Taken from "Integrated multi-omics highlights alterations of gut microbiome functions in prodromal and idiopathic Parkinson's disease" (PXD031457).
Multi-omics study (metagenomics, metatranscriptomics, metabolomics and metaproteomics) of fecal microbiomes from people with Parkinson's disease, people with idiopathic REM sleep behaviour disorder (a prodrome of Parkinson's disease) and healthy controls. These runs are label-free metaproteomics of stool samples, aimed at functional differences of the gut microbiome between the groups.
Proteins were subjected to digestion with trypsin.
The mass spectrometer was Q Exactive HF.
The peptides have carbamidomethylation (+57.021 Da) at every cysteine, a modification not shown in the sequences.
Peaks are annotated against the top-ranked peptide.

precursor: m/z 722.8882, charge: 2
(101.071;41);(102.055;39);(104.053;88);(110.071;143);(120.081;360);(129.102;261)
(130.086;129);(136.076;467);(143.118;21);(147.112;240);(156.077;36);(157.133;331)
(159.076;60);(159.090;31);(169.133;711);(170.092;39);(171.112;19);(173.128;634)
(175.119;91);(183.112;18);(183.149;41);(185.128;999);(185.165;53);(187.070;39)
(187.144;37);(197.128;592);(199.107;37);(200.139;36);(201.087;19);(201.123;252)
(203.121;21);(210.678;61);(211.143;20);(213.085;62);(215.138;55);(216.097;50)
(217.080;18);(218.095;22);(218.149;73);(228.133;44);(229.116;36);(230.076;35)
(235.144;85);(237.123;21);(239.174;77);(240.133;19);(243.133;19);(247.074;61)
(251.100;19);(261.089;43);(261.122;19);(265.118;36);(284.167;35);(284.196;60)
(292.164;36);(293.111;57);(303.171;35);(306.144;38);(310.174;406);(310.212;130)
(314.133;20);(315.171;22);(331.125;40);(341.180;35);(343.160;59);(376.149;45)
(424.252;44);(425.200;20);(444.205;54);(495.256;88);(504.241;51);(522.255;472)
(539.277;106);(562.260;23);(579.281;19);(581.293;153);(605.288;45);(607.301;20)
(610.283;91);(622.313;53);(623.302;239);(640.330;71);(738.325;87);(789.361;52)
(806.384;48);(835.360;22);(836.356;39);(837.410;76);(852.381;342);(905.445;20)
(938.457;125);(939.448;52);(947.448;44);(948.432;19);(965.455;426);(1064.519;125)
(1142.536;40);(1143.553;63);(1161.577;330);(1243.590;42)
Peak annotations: y1 = 147.112 | y2 = 310.174 | y3 = 425.200 | y4 = 522.255 | y5 = 623.302 | y6 = 738.325 | y8 = 965.455 | y9 = 1064.519 | y10 = 1161.577 | y10^2 = 581.293 | b2 = 185.128 | b3 = 284.196 | y1-H2O = 129.102 | y1-NH3 = 130.086 | y2-H2O = 292.164 | y4-H2O = 504.241 | y5-H2O = 605.288 | y8-H2O = 947.448 | y8-NH3 = 948.432 | y11-NH3^2 = 622.313 | a2 = 157.133 | internal AV-CO = 143.118 | internal VP-CO = 169.133 | internal AV = 171.112 | internal VP = 197.128 | internal TP = 199.107 | internal IN-CO = 200.139 | internal PD = 213.085 | internal DT = 217.080 | internal IN = 228.133 | internal ND = 230.076 | internal PVI = 310.212 | internal DTP = 314.133 | internal NDT = 331.125 | internal IND = 343.160 | internal PDY = 376.149 | internal PVIN = 424.252 | internal INDT = 444.205 | internal PVIND = 539.277 | internal PVINDT = 640.330 | Imm-Y = 136.076
Best match: LAVPVINDTPDYK
Confidence in the match: firm
Molecular formula: C66H105N15O21; Mass error: +0.6 ppm; Cleavages seen: 10 of 12; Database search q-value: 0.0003; Neutral mass: 1443.762 Da